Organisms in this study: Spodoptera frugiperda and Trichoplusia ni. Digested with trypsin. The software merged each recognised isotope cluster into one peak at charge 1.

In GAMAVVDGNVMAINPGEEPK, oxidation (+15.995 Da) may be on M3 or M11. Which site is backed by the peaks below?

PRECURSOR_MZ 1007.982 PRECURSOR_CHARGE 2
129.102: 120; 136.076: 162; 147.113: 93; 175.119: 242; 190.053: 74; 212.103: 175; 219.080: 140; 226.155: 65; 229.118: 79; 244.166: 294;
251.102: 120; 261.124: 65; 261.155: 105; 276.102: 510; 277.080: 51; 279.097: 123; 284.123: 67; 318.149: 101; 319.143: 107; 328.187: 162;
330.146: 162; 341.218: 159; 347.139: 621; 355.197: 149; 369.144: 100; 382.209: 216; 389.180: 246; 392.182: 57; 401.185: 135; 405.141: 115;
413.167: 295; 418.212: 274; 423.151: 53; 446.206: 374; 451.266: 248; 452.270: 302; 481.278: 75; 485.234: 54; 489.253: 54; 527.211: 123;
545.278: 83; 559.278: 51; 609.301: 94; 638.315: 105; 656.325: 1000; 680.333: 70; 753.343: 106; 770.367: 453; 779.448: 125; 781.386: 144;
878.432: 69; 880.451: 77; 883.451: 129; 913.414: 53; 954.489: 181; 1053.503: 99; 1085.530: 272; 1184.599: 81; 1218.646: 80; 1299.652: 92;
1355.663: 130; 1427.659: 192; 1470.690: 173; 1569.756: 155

Site = M3; peptide = GAM(+15.99)AVVDGNVMAINPGEEPK. Compatible with b3 at 276.102, b4 at 347.139 and b5 at 446.206: M3. Not compatible: M11.

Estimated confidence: very strong
What each peak is: y1-H2O (129.102), y1 (147.113), b3-CH4SO (212.103), internal AM(+15.99) (219.080), y2-H2O (226.155), y2 (244.166), b3 (276.102), internal PGE (284.123), internal M(+15.99)AV (318.149), a4 (319.143), b4 (347.139), y3-H2O (355.197), b5-CH4SO (382.209), internal PGEE (413.167), a5 (418.212), b5 (446.206), b6-CH4SO (481.278), b6 (545.278), y5 (559.278), y6-H2O (638.315), y6 (656.325), y7-NH3 (753.343), y7 (770.367), y8 (883.451), b10-NH3 (913.414), y9 (954.489), y10 (1085.530), y11 (1184.599), y13 (1355.663), y14 (1470.690), y15 (1569.756)